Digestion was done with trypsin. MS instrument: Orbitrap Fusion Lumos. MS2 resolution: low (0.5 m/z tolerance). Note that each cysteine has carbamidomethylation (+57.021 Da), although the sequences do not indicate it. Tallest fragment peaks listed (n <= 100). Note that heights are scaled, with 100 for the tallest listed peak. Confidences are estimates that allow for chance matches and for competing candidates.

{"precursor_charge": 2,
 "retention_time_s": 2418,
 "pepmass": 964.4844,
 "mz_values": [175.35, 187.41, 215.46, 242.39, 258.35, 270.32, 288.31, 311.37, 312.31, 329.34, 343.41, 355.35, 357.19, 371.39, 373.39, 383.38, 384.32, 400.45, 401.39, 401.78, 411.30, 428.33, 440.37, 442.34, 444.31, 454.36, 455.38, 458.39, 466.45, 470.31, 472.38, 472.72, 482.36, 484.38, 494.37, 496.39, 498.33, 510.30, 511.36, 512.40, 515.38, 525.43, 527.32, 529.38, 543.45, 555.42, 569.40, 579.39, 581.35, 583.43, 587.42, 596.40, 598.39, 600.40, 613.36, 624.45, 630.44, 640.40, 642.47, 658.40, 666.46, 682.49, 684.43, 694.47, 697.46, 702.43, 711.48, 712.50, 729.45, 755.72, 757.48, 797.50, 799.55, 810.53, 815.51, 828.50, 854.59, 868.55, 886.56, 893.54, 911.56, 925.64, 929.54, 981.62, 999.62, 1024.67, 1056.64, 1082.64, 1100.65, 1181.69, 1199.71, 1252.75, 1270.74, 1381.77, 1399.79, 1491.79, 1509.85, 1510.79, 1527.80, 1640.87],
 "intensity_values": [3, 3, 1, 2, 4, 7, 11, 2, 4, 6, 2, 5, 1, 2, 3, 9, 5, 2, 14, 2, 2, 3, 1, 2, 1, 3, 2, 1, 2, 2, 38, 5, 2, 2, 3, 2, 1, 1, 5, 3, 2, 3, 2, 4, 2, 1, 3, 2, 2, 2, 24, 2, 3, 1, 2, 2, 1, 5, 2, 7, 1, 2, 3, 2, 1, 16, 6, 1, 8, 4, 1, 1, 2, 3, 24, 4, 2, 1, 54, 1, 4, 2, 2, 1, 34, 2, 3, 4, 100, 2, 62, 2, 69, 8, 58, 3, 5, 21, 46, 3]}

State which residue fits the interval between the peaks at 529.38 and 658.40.
The residue matching the gap of 129.02 is glutamate (E), residue mass 129.04.

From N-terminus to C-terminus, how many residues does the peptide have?
18 residues long.

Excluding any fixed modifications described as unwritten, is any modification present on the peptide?
No, nothing to report.

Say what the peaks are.
175.35: y1
472.38: y4
587.42: y5
702.43: y6
815.51: y7
886.56: y8
999.62: y9
1100.65: y10
1199.71: y11
1270.74: y12
1399.79: y13
1527.80: y14
1640.87: y15
288.31: b3
529.38: b5
658.40: b6
729.45: b7
828.50: b8
929.54: b9
454.36: y4-H2O
569.40: y5-H2O
684.43: y6-H2O
1082.64: y10-H2O
1181.69: y11-H2O
1252.75: y12-H2O
1381.77: y13-H2O
270.32: b3-H2O
511.36: b5-H2O
640.40: b6-H2O
711.48: b7-H2O
810.53: b8-H2O
911.56: b9-H2O
1510.79: b15-NH3
373.39: a4
383.38: b4-H2O or y3-H2O
401.39: y3 or b4

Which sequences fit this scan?
ADTIQEAVTLALDDAPER
Confidence in the match: 99%

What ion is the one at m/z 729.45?
The ion b7 accounts for m/z 729.45: the first 7 residues (ADTIQEA), charge 1+.

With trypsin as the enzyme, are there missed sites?
None present.

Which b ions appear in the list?
b3, b5, b6, b7, b8 and b9.

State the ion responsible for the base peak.
mz=1100.65; ion=y10; description=the last 10 residues (TLALDDAPER), charge 1+